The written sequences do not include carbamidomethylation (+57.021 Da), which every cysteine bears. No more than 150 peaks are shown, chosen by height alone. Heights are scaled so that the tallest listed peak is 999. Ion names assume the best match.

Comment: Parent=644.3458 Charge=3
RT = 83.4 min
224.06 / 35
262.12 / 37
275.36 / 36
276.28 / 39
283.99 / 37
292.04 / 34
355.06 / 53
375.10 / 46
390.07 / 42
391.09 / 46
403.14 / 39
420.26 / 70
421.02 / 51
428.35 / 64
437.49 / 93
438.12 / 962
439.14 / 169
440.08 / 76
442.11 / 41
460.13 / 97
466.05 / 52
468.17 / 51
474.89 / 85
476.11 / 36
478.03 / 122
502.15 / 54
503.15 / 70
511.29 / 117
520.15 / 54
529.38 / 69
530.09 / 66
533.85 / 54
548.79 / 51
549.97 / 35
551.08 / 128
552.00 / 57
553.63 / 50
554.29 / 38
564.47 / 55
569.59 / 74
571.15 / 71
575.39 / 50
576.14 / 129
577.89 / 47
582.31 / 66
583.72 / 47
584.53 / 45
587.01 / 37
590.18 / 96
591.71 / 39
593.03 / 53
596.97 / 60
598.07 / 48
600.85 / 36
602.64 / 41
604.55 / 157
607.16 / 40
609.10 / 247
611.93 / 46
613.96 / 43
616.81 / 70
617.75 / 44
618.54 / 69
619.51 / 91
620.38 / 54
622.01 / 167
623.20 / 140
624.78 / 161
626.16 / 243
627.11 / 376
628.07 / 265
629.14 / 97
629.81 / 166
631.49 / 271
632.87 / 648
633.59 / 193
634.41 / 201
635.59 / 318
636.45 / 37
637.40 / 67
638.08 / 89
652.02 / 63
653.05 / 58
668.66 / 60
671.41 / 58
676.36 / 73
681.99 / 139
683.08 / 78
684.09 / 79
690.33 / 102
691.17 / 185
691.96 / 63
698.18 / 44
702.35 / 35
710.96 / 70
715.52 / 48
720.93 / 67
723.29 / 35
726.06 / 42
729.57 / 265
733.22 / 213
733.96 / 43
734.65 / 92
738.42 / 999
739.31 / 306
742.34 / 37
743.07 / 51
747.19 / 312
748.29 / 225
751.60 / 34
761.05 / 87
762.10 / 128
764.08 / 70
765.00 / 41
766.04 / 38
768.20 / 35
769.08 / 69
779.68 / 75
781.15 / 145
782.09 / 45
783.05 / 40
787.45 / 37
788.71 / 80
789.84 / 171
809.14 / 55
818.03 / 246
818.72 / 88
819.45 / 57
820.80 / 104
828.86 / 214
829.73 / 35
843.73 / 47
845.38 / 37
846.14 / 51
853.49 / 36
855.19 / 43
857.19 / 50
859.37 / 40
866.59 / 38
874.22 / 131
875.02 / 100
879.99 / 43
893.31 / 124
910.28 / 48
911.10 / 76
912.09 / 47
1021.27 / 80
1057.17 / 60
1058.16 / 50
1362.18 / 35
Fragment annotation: y3 438.12, y4 551.08, y14(2+) 820.80, b2 292.04, b9(2+) 511.29, b10(2+) 576.14, b12(2+) 691.17, b13(2+) 747.19, b14(2+) 828.86, b12-H2O(2+) 681.99, b13-H2O(2+) 738.42, b11-H2O(2+) or b6-NH3 631.49, y3 13C 439.14, y4 13C 552.00
Peptide: QYLSGVILFEETLYQK
ID confidence: firm, 99%
Theoretical neutral mass: 1930.0088 Da; Precursor error: +3.5 ppm; Intensity explained: 25%; Backbone bonds with an ion: 6 of 15; Measured neutral mass: 1930.016 Da; Cleavage: one end was not made by the enzyme; Order not fixed by the main ion series: Q1-Y2, L3-F9, E11-T12, Q15-K16

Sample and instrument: Proteolysis was carried out with trypsin. Which fragmentation method? CID. Expect fragment mass errors of up to 0.5 m/z.